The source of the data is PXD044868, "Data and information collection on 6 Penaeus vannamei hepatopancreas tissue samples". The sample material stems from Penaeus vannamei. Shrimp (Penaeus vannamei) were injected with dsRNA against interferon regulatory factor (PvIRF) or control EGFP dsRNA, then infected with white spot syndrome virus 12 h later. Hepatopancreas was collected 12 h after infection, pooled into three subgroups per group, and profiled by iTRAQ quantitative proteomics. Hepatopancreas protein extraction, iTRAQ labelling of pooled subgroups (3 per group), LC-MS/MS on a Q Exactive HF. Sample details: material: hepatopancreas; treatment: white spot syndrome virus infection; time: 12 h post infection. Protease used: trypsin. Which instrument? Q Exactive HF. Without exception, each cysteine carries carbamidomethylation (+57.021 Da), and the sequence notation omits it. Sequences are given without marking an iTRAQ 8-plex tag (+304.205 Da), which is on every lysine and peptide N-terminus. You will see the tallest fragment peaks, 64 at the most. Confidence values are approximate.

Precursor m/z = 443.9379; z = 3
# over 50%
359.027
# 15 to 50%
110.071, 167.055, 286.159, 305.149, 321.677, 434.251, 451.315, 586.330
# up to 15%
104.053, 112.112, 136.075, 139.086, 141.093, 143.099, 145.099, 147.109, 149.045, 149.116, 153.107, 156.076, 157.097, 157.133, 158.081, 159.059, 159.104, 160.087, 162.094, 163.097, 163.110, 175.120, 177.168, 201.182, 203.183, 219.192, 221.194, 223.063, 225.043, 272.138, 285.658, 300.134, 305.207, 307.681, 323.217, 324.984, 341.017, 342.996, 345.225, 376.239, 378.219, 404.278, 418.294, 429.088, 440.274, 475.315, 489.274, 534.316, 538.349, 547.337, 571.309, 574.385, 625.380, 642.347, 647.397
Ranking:
  VAVMSSK 90%
PTMs: only the fixed ones
Monoisotopic mass: 1328.7947 Da
Precursor error: -2.1 ppm
Share of listed intensity explained: 9%
Bonds covered: 6 of 6
Precursor neutral mass: 1328.792 Da
Annotation: y(1) (451.315), b(2) (475.315), immonium M (104.053), b(3) (574.385), b(1) (404.278), y(3) (625.380), y(2) (538.349)